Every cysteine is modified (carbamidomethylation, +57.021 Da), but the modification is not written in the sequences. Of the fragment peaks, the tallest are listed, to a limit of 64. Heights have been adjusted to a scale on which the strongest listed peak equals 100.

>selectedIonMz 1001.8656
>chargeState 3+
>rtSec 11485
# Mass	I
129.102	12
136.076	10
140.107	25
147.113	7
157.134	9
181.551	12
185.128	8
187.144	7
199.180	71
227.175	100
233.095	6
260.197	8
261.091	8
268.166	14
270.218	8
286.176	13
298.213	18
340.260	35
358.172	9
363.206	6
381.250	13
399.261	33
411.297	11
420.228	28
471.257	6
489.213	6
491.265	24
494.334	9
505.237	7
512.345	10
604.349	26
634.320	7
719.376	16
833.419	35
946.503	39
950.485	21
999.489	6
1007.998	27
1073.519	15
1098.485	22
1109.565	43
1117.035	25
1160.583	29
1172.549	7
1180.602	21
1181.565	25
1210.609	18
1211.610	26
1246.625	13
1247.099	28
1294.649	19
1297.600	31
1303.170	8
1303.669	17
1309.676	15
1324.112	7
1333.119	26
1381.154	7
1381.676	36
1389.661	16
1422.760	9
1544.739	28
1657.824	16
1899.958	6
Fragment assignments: imm. Y at 136.076 | a2 at 187.144 | b3-H2O at 381.250 | b3 at 399.261 | b4-H2O at 494.334 | b4 at 512.345 | y22²⁺ at 1160.583 | y12 at 1210.609 | y12+i at 1211.610 | y24²⁺ at 1246.625 | y25-NH3²⁺ at 1294.649 | y25²⁺ at 1303.170 | y25²⁺+i at 1303.669 | y13 at 1309.676 | y14 at 1422.760
Proposed sequence: TLK[Propionyl]LATPTYGDLNHLVSATMSGVTTSLR
ID confidence: 35%
Not ruled out: none close

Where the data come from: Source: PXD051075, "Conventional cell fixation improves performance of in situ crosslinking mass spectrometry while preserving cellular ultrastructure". The study covers Escherichia coli and Homo sapiens. Conditions of this sample: strain: A549; material: cells; treatment: no fixation; dose: 1 mM labeling reagent; time: 30 min labeling; medium: Ham's F-12K with 10% FBS. Peptides were generated by digestion with trypsin. Measured on Orbitrap Eclipse (HCD).